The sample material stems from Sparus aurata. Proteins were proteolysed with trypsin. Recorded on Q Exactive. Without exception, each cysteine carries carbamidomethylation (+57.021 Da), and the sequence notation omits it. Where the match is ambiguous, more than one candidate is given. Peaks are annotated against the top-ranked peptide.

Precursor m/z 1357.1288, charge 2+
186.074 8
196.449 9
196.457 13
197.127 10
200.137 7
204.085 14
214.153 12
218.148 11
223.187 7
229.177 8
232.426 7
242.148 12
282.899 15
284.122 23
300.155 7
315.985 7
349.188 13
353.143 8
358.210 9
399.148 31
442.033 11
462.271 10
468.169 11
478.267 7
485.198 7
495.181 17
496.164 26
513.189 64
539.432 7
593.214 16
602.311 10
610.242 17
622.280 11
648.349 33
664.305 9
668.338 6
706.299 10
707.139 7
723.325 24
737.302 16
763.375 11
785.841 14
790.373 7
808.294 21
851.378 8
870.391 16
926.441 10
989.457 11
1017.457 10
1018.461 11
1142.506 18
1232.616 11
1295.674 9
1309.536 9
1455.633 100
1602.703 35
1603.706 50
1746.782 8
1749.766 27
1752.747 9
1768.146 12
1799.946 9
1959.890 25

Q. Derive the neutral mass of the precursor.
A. Applying (m/z − 1.00728) × 2 yields 2712.243 Da.

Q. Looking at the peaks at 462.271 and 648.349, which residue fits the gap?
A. Measured gap 186.078 versus residue mass 186.079: a match to tryptophan (W).

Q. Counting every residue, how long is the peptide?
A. The peptide is 23 residues long.

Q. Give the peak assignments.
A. {"y2-H2O": 200.137, "a2": 214.153, "y2": 218.148, "b2": 242.148, "int(PAD)": 284.122, "y3": 349.188, "int(PIF)": 358.210, "int(PADD)": 399.148, "y4": 462.271, "int(PADDN)": 513.189, "int(PADDNP)": 610.242, "b6-H2O": 622.280, "y5": 648.349, "b7-NH3": 737.302, "y6": 763.375, "b8": 851.378, "y7": 926.441, "y9": 1142.506, "y12": 1455.633, "y13": 1602.703, "y13 M+1": 1603.706, "y14": 1749.766, "y16": 1959.890}

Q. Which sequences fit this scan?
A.
1. QIPADDNPIFFPTDSEYDWLMAK 99%